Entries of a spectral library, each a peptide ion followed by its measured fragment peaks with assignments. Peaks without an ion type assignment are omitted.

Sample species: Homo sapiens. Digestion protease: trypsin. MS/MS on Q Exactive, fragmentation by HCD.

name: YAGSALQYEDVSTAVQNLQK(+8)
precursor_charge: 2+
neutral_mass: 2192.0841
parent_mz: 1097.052
ProductMz,I [%],assignment
101.072,22,imm Q
136.076,70,imm Y
137.117,13,y1-H2O
155.128,15,y1
198.088,41,AGS-H2O internal
207.115,24,a2
216.099,31,AGS internal
235.108,39,b2
242.151,28,LQ internal
243.110,14,QN internal
265.176,16,y2-H2O
266.161,16,y2-NH3
283.187,33,y2
287.136,37,AGSA internal
292.129,27,b3
313.190,17,ALQ internal
329.185,15,GSAL internal
356.197,17,QNL internal
361.153,22,b4-H2O
379.165,21,b4
396.272,29,y3
400.221,33,SALQ internal
422.205,33,a5
432.189,36,b5-H2O
450.200,43,b5
493.287,14,y4-NH3
510.318,43,y4
535.289,41,a6
545.280,27,b6-H2O
563.284,31,b6
621.352,27,y5-NH3
638.373,78,y5
673.332,18,b7-H2O
691.345,31,b7
737.443,42,y6
808.485,49,y7
909.527,41,y8
996.558,100,y9
1210.655,56,y11
1339.699,70,y12
1502.765,94,y13
1613.799,37,y14-NH3
1614.798,40,y14-NH3+i
1630.820,36,y14
1631.836,42,y14+i
ID confidence: almost certain

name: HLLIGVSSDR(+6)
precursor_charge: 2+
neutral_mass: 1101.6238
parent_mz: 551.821
ProductMz,I [%],assignment
110.072,81,imm H
129.103,15,GV-CO internal
143.119,6,IG-CO internal
157.097,4,GV internal
171.114,6,IG internal
181.140,37,y1
223.156,78,a2
251.151,87,b2
284.197,8,LIG internal
346.224,29,b3-H2O
364.237,18,b3
453.201,5,y4-NH3
470.231,6,y4
477.320,6,b4
542.813,6,prec-H2O(2+)
569.296,5,y5
626.321,36,y6
739.407,41,y7
852.491,100,y8
965.575,30,y9
ID confidence: almost certain

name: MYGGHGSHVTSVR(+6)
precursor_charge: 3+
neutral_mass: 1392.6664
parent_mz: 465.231
ProductMz,I [%],assignment
104.054,98,imm M
110.072,91,imm H
136.076,76,imm Y
164.113,14,y1-NH3
181.140,43,y1
195.089,20,GH internal
252.110,20,GGH internal
267.117,100,a2
367.242,9,y3
415.176,11,YGGH internal
468.293,54,y4
493.270,46,y9(2+)
521.777,10,y10(2+)
541.285,24,y11-H2O(2+)
550.290,81,y11(2+)
567.360,34,y5
622.816,14,y12-H2O(2+)
631.821,52,y12(2+)
704.408,24,y6
791.441,26,y7
848.472,79,y8
ID confidence: almost certain

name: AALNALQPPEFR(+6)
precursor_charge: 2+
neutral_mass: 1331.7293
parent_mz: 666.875
ProductMz,I [%],assignment
101.072,12,imm Q
115.087,5,a2
120.081,14,imm F
143.082,9,b2
157.134,7,AL-CO internal
181.140,8,y1
185.129,8,AL internal
186.088,8,NA internal
228.135,14,LN internal
256.166,5,b3
299.173,15,ALN internal
328.209,12,y2
353.183,6,b4-NH3
370.209,7,b4
424.223,9,b5-NH3
441.251,13,b5
554.306,6,y4
634.330,8,y5-NH3
651.358,100,y5
761.398,4,y6-H2O
762.394,9,y6-NH3
779.415,27,y6
892.501,24,y7
963.541,12,y8
964.542,12,y8+i
1077.584,14,y9
ID confidence: almost certain